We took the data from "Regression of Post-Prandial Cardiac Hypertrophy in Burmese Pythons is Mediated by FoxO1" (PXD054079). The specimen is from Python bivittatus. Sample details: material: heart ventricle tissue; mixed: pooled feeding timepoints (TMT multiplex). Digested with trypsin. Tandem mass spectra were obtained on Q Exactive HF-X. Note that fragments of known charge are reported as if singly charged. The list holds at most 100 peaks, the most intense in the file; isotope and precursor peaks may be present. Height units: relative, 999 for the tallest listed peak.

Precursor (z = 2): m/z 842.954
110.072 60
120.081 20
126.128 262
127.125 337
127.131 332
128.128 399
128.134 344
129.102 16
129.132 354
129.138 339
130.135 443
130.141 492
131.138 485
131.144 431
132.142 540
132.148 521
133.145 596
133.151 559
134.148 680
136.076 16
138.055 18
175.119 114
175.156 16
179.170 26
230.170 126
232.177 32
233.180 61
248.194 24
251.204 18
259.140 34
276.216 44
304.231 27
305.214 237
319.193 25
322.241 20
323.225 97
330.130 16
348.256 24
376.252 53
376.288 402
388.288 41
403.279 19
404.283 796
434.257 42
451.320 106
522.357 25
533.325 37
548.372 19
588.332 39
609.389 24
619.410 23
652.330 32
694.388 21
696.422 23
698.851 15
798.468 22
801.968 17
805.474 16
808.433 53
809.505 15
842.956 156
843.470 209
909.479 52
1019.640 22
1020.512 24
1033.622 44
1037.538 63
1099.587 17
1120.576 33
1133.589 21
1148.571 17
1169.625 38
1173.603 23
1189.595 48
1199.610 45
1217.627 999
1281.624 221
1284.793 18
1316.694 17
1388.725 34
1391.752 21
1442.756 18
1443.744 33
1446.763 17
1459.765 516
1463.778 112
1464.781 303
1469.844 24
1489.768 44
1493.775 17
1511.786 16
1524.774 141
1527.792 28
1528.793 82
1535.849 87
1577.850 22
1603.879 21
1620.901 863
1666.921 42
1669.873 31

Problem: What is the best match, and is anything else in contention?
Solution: [+304.2071]-VPM[+15.9949]QTNASFITR
Certainty: 99%

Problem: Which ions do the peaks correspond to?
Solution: y(1) +R 175.12, y(6) 694.39, y(7) +N 808.43, y(8) +T 909.48, y(9) +Q 1037.54, y(11) +PM[+15.9949] 1281.62, b(1) +[+304.2071]-V 404.28, y(2)-NH3 259.14, y(9)-NH3 1020.51, y(10)-CH4SO 1120.58, y(11)-CH4SO 1217.63, b(11)-NH3 1493.78, a(1) 376.29, p++ 842.96, F immonium 120.08, tag ion 305.21, reporter ion 126.13, reporter ion 127.13, reporter ion 127.13, reporter ion 128.13, reporter ion 128.13, reporter ion 129.13, reporter ion 129.14, reporter ion 130.14, reporter ion 130.14, reporter ion 131.14, reporter ion 131.14, reporter ion 132.14, reporter ion 132.15, reporter ion 133.15, reporter ion 133.15, reporter ion 134.15

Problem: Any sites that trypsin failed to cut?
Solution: The peptide contains none.

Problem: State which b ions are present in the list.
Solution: b1.

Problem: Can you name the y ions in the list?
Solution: y1, y6, y7, y8, y9 and y11.

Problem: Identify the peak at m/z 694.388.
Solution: m/z 694.388 corresponds to y(6), i.e. the last 6 residues (ASFITR), charge 1+.